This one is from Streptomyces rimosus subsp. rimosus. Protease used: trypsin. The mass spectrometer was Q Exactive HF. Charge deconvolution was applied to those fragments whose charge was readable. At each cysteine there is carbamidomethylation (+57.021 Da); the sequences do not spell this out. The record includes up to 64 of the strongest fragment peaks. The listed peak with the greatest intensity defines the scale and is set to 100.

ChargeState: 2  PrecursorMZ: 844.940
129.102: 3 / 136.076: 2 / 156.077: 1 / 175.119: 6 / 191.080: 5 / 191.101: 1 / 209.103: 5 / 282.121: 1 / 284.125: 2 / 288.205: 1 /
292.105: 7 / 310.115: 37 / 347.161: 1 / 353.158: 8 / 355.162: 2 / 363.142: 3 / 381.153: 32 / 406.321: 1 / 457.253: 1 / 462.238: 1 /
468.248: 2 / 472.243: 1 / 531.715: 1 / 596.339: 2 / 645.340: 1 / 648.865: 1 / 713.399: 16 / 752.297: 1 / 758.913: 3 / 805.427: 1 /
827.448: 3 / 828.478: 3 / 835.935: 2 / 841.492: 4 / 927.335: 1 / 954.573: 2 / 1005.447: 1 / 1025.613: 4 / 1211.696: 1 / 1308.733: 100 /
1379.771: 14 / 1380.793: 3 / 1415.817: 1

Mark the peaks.
mz,ion
175.119,y1
209.103,internal HA
282.121,a3
284.125,internal PGE
292.105,b3-H2O
310.115,b3
353.158,a4
355.162,internal PQE
363.142,b4-H2O
381.153,b4
468.248,internal PQEL
596.339,internal PGEALK
713.399,y6
758.913,y14++
835.935,parent-H2O++
841.492,y7
954.573,y8
1025.613,y9
1308.733,y12
1379.771,y13

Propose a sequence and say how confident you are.
GDHAPGEALKPQELAR - 99%

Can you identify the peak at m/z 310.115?
m/z 310.115 is b3: the first 3 residues (GDH), charge 1+.

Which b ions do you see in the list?
b3 and b4.